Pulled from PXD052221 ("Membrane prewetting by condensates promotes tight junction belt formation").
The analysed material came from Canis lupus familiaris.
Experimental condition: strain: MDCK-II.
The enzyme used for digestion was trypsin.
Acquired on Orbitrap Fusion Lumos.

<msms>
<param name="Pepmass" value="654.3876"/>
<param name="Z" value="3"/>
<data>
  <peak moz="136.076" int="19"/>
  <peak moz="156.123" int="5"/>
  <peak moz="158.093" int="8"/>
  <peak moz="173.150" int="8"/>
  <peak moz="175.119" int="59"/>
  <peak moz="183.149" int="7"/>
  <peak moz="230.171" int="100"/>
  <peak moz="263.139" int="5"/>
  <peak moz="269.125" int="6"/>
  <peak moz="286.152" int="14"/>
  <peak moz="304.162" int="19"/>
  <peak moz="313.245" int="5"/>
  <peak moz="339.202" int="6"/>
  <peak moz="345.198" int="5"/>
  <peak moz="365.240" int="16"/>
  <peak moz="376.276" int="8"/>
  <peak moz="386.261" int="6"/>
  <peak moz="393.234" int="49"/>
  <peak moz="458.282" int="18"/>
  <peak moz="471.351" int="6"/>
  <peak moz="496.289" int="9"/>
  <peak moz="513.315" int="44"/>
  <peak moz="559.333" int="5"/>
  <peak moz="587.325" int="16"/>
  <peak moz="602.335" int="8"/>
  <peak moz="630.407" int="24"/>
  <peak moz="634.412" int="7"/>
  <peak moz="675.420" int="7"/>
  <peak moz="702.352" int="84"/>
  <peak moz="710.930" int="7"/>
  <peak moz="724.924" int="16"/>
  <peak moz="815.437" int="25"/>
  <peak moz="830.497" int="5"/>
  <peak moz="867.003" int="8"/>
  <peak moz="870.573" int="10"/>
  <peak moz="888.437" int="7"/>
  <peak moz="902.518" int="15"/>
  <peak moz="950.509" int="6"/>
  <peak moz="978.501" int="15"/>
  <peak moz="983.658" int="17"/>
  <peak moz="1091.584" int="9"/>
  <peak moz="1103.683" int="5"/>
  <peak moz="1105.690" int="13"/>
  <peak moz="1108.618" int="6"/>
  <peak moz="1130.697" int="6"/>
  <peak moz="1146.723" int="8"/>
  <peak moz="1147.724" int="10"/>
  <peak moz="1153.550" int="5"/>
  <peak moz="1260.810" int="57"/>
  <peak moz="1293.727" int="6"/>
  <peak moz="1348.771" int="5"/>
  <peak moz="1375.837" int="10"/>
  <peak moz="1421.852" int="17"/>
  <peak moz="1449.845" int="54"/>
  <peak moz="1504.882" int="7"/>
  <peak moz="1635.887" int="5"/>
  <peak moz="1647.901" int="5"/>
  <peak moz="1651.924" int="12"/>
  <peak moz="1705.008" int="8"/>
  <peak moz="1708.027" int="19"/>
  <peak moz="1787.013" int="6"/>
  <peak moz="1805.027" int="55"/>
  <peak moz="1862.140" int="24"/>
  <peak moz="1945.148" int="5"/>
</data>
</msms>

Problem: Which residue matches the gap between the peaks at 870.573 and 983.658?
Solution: The separation is 113.085, consistent with leucine or isoleucine (L/I) at residue mass 113.084.

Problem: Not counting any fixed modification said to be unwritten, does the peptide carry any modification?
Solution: Yes. Modification list: a TMT 6/10/11-plex tag on the N-terminus, succinylation on K1 and a TMT 6/10/11-plex tag on K7.

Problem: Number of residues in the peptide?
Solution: Peptide length = 11 residues.

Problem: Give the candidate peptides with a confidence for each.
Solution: [TMT6plex]-K[Succinyl]EDLYLK[TMT6plex]PIQR
Certainty: fairly confident, 90%

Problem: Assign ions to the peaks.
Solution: y1 +R 175.119 | y4 +PIQ 513.315 | y5 +K[TMT6plex] 870.573 | y6 +L 983.658 | y7 +Y 1146.723 | y8++ +L 630.407 | b1 +[TMT6plex]-K[Succinyl] 458.282 | b2 +E 587.325 | b3 +D 702.352 | b4 +L 815.437 | b5 +Y 978.501 | b6 +L 1091.584 | b7++ +K[TMT6plex] 724.924 | y1-NH3 158.093 | y2-NH3 286.152 | y4-NH3 496.289 | a2 559.333 | a5 950.509 | int(PIQ) 339.202 | int(YLK[TMT6plex]) 634.412 | imm(Y) 136.076 | cleaved tag 230.171 | y7 iso1 1147.724

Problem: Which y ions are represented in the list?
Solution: y1, y4, y5, y6, y7 and y8.

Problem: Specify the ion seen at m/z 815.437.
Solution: Ion: b4. m/z: 815.437. Corresponds to the first 4 residues (KEDL), charge 1+.

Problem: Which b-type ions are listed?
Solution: b1, b2, b3, b4, b5, b6 and b7.